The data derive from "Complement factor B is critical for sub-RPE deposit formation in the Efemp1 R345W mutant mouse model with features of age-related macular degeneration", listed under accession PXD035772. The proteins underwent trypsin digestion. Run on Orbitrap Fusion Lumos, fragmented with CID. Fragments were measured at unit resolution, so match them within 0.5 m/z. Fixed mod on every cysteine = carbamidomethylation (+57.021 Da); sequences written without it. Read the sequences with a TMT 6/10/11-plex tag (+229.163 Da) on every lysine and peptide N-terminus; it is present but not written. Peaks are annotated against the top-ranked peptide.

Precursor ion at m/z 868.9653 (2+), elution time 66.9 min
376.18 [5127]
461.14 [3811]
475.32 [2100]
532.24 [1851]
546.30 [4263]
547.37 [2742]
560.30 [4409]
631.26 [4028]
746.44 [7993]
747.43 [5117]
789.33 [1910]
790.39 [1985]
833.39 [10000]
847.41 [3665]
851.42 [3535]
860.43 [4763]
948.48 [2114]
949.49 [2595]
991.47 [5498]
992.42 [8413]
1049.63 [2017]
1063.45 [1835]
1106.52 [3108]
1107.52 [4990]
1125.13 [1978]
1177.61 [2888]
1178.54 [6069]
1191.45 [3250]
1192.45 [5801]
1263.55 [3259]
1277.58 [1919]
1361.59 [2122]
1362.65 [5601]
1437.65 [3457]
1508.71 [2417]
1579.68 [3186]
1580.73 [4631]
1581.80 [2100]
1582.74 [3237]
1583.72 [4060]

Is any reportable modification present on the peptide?
The answer is no.

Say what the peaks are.
y5 (746.44); b8 (991.47); y1 (376.18); parent-H2O(2+) (860.43); b3 (560.30); y3 (546.30); b4 (631.26); b2 (461.14); b10 (1191.45); y9 (1106.52); y10 (1177.61); b12 (1361.59); y7 (948.48); y2 (475.32); y8 (1049.63); b6 (789.33); a3 (532.24)

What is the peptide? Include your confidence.
ACVAGTSDAEAVK - 0.99

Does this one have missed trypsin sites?
It has none.

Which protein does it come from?
Kinectin (Ktn1, Q61595), residues 1080 to 1092 (other genes whose proteins hold it: 1).

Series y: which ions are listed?
y1, y2, y3, y5, y7, y8, y9 and y10.